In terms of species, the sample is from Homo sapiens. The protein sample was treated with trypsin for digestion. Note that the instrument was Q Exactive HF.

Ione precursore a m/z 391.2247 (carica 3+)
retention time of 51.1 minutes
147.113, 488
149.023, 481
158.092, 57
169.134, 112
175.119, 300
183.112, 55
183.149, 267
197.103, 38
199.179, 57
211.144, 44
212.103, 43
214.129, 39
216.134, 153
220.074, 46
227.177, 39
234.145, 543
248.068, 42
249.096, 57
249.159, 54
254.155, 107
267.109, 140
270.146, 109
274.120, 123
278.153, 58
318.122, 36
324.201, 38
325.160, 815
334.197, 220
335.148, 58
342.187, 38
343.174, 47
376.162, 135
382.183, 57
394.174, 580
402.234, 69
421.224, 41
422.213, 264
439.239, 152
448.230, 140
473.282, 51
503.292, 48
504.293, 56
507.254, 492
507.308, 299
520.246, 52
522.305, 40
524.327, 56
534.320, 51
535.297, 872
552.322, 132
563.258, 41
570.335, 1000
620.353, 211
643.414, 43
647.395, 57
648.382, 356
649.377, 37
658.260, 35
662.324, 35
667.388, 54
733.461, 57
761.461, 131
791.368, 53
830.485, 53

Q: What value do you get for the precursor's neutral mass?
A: The calculation (m/z − 1.00728) × 3 returns 1170.652 Da.

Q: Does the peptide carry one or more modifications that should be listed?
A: Yes. What should be reported: carbamidomethylation on C8.

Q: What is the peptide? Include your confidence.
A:
  QGRPIILC[Carbamidomethyl]SK (99%)

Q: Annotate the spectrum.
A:
* 147.11 = y_1
* 158.09 = a_2
* 183.15 = int PI-CO
* 199.18 = int II-CO
* 211.14 = int PI
* 214.13 = int GR
* 216.13 = y_2-H2O
* 220.07 = int C[Carbamidomethyl]S-CO
* 227.18 = int II
* 234.15 = y_2
* 248.07 = int C[Carbamidomethyl]S
* 274.12 = int LC[Carbamidomethyl]
* 324.20 = b_6-H2O²⁺
* 325.16 = b_3-NH3
* 342.19 = b_3
* 376.16 = y_3-H2O
* 394.17 = y_3
* 421.22 = b_4-H2O
* 422.21 = b_4-NH3
* 439.24 = b_4
* 507.25 = y_4
* 522.31 = y_9²⁺
* 524.33 = a_5
* 534.32 = b_5-H2O
* 535.30 = b_5-NH3
* 552.32 = b_5
* 647.40 = b_6-H2O
* 648.38 = b_6-NH3
* 761.46 = b_7-NH3
* 830.49 = y_7

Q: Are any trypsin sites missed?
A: No missed cleavages.

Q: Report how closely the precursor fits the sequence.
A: The calculated value is m/z 391.2254, and the resulting error is -1.7 ppm.

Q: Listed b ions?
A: b3, b4 and b5.

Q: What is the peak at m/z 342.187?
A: m/z 342.187 represents b_3, namely the first 3 residues (QGR), charge 1+.